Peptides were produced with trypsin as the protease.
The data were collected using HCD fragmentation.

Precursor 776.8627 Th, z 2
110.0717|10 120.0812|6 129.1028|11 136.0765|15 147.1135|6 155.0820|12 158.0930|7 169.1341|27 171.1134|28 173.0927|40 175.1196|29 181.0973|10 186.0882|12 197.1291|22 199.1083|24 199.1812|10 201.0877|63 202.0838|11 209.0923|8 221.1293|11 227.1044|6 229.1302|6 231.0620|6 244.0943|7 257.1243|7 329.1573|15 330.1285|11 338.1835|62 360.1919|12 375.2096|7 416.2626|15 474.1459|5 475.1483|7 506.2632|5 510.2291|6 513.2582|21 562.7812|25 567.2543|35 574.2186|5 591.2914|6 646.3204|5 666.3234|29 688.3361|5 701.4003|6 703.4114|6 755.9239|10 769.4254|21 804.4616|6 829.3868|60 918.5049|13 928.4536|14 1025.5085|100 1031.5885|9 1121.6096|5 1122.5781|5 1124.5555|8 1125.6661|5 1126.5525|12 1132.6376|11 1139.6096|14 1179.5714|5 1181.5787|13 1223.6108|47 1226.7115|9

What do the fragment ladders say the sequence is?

Charge 2+ and m/z 776.8627 put the neutral mass of the precursor at 1551.711 Da.

The y ions, taken from the C-terminus, build up from water plus a proton (19.018):
y1 175.1196: +156.1018 = R
y2 338.1835: +163.0639 = Y
y4 510.2291: +172.0456 = a gap that fits D + G (order open)
y5 567.2543: +57.0252 = G
y6 666.3234: +99.0691 = V
y7 829.3868: +163.0634 = Y
y8 928.4536: +99.0668 = V
y9 1025.5085: +97.0549 = P
y10 1126.5525: +101.0440 = T
y11 1223.6108: +97.0583 = P
Last y -> MH+ (whole peptide): 329.11 = a stretch that the mass alone does not identify

b series (read from the N-terminus; start 1.007, a proton):
b2 201.0877: +200.0804 = a gap that fits A + E, or C + P (order open)
b3 330.1285: +129.0408 = E

Reading, N- to C-terminus: [gap 200.0804]EPTPVYVG[gap 172.0456]YR (unresolved stretches are given as masses).

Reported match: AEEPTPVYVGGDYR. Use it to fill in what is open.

Gap 200.0804 -> AE (200.080)
Gap 172.0456 -> GD (172.048)
Peptide mass: 1551.721 Da (calculated).

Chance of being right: 90%
Peak annotations: 136.08 [imm. Y], 158.09 [y1-NH3], 169.13 [internal PV-CO], 171.11 [internal PT-CO], 173.09 [a2], 175.12 [y1], 181.10 [internal PT-H2O], 197.13 [internal PV], 199.11 [internal PT], 201.09 [b2], 209.09 [internal EP-H2O], 227.10 [internal EP], 330.13 [b3], 338.18 [y2], 360.19 [internal PVY], 510.23 [y4], 513.26 [y9(2+)], 567.25 [y5], 666.32 [y6], 829.39 [y7], 928.45 [y8], 1025.51 [y9], 1126.55 [y10], 1223.61 [y11]
Probable second peptide in the scan: AGGAYTLNTASAVTVR, charge 2, m/z 776.41; its peaks: 186.09 [b3], 257.12 [b4], 703.41 [y7], 804.46 [y8], 918.50 [y9], 1031.59 [y10], 1132.64 [y11]